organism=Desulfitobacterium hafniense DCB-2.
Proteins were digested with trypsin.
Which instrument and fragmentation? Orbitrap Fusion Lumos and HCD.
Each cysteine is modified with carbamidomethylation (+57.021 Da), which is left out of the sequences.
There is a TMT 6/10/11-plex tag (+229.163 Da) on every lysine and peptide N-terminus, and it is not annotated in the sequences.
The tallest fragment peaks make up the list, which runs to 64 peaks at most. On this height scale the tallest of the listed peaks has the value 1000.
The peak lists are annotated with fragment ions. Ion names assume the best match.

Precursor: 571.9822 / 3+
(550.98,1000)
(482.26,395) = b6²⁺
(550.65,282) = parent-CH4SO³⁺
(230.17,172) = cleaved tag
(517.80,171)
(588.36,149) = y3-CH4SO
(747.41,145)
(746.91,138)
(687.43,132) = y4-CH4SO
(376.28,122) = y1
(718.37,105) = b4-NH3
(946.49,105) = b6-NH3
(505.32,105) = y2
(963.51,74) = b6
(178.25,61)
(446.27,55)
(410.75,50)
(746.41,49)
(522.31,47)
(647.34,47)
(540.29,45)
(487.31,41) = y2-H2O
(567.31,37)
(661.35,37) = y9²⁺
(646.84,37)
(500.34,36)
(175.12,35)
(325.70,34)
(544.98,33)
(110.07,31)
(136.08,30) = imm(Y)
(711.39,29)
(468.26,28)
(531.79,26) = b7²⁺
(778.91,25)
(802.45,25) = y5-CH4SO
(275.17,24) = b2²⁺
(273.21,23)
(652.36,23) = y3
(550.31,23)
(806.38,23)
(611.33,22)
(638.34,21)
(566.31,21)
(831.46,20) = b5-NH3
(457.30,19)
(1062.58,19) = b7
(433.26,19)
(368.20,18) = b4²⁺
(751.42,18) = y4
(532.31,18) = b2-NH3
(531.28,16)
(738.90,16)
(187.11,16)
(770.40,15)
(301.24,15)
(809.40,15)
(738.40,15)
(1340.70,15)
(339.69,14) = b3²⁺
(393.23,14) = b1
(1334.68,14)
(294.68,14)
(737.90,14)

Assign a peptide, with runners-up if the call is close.
YREGLDVM(+15.99)EK - confident

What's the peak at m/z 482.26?
Ion b6²⁺ is the peak at m/z 482.26: the first 6 residues (YREGLD), charge 2+.